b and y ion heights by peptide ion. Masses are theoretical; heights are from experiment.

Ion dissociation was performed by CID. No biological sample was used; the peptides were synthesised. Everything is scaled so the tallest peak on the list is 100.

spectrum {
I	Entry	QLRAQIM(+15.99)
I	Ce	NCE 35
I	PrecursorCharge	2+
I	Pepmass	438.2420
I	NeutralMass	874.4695
mass/charge,Relative,Ion
166.053,100,y1
242.150,7,b2
279.137,64,y2
317.671,1,y5++
355.719,4,b6++
374.213,3,y6++
398.251,13,b3
407.196,4,y3
469.288,4,b4
478.233,7,y4
597.347,33,b5
634.334,26,y5
710.431,60,b6
747.418,1,y6
}

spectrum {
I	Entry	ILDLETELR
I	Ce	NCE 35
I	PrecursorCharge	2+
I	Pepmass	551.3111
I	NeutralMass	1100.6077
mass/charge,Relative,Ion
175.119,5,y1
227.175,17,b2
288.203,6,y2
342.202,17,b3
417.246,7,y3
438.227,4,y7++
455.286,8,b4
494.769,3,y8++
518.293,22,y4
584.329,9,b5
647.336,42,y5
685.377,3,b6
760.420,32,y6
814.419,4,b7
875.447,100,y7
927.503,7,b8
988.531,6,y8
}

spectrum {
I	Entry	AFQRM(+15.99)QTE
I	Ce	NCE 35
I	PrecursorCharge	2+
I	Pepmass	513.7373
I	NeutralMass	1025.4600
mass/charge,Relative,Ion
148.060,2,y1
219.113,9,b2
249.108,15,y2
347.171,5,b3
377.167,5,y3
389.687,4,b6++
404.685,24,y6++
440.211,100,b7++
478.219,7,y7++
503.272,8,b4
524.202,2,y4
650.308,12,b5
680.303,20,y5
778.366,34,b6
808.362,36,y6
879.414,22,b7
}

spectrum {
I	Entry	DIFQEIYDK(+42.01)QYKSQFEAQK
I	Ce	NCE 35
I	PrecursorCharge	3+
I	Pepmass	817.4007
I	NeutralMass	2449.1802
mass/charge,Relative,Ion
346.208,1,y3
376.187,4,b3
475.251,3,y4
483.256,6,y8++
504.245,4,b4
564.788,6,y9++
622.320,7,y5
628.817,4,y10++
633.288,18,b5
713.870,13,y11++
746.372,18,b6
750.378,3,y6
771.383,16,y12++
837.410,15,y7
850.912,1,b13++
852.915,54,y13++
909.435,45,b7
914.941,4,b14++
965.505,7,y8
973.978,100,y15++
988.475,3,b15++
1024.462,1,b8
1038.008,63,y16++
1052.997,3,b16++
1088.515,4,b17++
1111.542,85,y17++
1152.545,9,b18++
1194.568,4,b9
1322.626,3,b10
1485.690,6,b11
}

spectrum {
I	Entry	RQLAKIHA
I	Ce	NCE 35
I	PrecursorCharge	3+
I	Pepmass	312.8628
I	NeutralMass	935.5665
mass/charge,Relative,Ion
90.055,2,y1
199.629,3,b3++
227.114,9,y2
235.148,18,b4++
270.169,6,y5++
285.167,24,b2
326.711,1,y6++
340.198,14,y3
355.737,5,b6++
398.251,27,b3
424.267,100,b7++
468.293,22,y4
469.288,17,b4
539.330,9,y5
}